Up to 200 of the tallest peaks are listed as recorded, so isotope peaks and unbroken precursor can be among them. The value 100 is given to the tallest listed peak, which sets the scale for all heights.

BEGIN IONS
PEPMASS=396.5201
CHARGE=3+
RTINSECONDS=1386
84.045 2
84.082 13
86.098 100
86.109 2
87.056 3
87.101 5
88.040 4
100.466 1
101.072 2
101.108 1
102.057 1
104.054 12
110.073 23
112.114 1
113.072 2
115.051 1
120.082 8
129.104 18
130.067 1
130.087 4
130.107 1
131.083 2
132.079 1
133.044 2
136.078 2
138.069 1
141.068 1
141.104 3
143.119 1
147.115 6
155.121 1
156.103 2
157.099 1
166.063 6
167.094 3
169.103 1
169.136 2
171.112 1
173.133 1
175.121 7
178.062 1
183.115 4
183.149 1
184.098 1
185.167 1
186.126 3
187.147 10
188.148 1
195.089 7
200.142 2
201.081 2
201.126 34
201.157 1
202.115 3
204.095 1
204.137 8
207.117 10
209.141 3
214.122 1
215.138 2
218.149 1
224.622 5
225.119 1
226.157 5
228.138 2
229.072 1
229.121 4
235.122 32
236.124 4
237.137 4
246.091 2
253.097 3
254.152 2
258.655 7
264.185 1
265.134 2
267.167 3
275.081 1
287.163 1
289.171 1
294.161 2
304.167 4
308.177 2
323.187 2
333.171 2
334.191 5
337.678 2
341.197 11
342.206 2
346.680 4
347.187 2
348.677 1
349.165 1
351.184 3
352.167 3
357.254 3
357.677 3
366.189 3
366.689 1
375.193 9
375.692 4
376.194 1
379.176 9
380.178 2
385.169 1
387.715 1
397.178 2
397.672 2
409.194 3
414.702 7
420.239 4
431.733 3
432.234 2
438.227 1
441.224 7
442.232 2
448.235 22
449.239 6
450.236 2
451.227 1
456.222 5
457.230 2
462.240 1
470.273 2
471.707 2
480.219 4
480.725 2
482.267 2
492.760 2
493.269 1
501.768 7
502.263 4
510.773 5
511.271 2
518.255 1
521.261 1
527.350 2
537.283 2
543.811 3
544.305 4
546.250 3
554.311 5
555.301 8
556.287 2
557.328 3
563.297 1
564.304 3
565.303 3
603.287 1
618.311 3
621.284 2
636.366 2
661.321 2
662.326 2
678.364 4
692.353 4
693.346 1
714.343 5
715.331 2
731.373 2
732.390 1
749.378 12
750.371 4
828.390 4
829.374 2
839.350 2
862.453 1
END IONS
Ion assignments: 86.098 immonium L/I, 201.126 a2, 110.073 immonium H, 104.054 immonium M, 441.224 y3, 414.702 y6^2, 175.121 y1, 87.101 immonium L/I+i, 714.343 y5, 554.311 y4, 88.040 a1, 304.167 y2, 828.390 y6, 229.121 b2, 480.219 y7^2, 357.677 y5^2, 87.056 immonium N, 471.707 y7-NH3^2, 480.725 y7^2+i, 84.045 immonium E-H2O, 537.283 y4-NH3, 133.044 immonium C(cam), 349.165 y5-NH3^2, 102.057 immonium E
Suggested sequence: DLMNC(cam)LHER (0.95)
Formula: C47H78N16O16S2
Precursor error: +13.6 ppm
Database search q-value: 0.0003
Protein: Protein kinase C and casein kinase substrate in neurons protein 2 (PACSIN2, Q9UNF0)
Residues: 40-48
Species: Homo sapiens
Precursor neutral mass: 1186.538 Da

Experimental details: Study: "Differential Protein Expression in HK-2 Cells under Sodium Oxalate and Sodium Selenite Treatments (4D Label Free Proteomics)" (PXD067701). The analysed material came from Homo sapiens. Conditions of this sample: strain: HK-2; material: cells. Proteins were digested with trypsin. The instrument in this experiment was Q Exactive; ions were fragmented by HCD.